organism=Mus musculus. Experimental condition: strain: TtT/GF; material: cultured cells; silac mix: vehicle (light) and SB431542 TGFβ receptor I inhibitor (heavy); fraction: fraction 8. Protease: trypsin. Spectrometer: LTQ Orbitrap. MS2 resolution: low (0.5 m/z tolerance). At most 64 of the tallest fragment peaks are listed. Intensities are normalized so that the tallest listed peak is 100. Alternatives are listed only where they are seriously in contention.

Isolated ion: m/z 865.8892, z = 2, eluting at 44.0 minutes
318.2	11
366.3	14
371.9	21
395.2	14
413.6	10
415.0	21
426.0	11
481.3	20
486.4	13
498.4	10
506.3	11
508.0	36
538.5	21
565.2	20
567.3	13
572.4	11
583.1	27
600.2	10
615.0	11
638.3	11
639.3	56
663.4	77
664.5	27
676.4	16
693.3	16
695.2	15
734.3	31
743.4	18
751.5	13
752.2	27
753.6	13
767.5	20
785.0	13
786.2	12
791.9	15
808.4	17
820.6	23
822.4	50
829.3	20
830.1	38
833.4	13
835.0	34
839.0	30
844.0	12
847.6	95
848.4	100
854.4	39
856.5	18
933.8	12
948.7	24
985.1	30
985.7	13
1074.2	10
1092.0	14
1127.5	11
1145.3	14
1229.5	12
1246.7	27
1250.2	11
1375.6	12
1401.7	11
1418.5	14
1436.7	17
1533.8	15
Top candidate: NIQETC[+57.0215]MSQTGWNR[+6.0201], 0.99
Chemical formula: C63[13C]6H109N23O25S2
Calculated monoisotopic mass: 1729.7608 Da
Error: +1.8 ppm
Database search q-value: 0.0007
Source protein: Glucose-6-phosphate 1-dehydrogenase X (G6pdx, Q00612)
Species: Mus musculus
Measured neutral mass: 1729.764 Da
Residues the ladder does not order: N1-I2, C6-M7, N13-R14
Peak labels:
mz,ion
481.3,y3
538.5,y4
639.3,y5
767.5,y6
854.4,y7
1145.3,y9
1246.7,y10
1375.6,y11
752.2,y12^2
1436.7,b12
1127.5,y9-H2O
1229.5,y10-NH3
1418.5,b12-H2O